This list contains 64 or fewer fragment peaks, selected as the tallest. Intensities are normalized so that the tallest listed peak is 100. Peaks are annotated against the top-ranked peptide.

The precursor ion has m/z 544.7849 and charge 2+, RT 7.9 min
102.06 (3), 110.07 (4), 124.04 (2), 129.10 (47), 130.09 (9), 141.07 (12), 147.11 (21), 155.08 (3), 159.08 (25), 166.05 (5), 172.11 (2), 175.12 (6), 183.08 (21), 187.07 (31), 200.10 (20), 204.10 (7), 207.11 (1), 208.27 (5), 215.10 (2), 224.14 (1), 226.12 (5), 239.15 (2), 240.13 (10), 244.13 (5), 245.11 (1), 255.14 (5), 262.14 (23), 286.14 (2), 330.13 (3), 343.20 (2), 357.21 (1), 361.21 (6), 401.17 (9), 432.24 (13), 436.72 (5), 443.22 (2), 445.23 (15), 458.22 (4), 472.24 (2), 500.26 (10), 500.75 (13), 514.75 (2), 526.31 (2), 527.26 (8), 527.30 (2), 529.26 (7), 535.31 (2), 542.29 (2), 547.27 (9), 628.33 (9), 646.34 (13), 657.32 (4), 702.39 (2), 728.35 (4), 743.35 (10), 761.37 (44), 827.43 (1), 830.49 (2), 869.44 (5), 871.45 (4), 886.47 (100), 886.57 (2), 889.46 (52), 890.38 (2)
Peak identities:
- 147.11: y1
- 262.14: y2
- 361.21: y3
- 432.24: y4
- 547.27: y5
- 646.34: y6
- 761.37: y7
- 889.46: y8
- 445.23: y8^2
- 200.10: b2
- 443.22: b4
- 542.29: b5
- 657.32: b6
- 728.35: b7
- 827.43: b8
- 129.10: y1-18
- 130.09: y1-17
- 244.13: y2-18
- 245.11: y2-17
- 343.20: y3-18
- 529.26: y5-18
- 628.33: y6-18
- 743.35: y7-18
- 871.45: y8-18
- 436.72: y8-17^2
- 500.26: y9-18^2
- 500.75: y9-17^2
- 183.08: b2-17
- 172.11: a2
- 159.08: int(DA-28)
- 187.07: int(DA)
- 215.10: int(DV)
- 286.14: int(VDA)
- 330.13: int(DVD)
- 401.17: int(DVDA)
- 458.22: int(KDVD)
Suggested sequence: AQKDVDAVDK
Estimated confidence: 99%
Formula: C45H77N13O18
Precursor mass error: +3.9 ppm
Matched intensity: 69%
Bonds covered: 8 of 9
Cleavage: one end was not made by the enzyme
Order not shown by the fragments: A1-Q2

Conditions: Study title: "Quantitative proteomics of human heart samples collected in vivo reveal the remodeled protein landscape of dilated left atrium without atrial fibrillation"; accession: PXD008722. The specimen is from Homo sapiens. Protease: trypsin. Fragmentation: HCD; instrument: Q Exactive.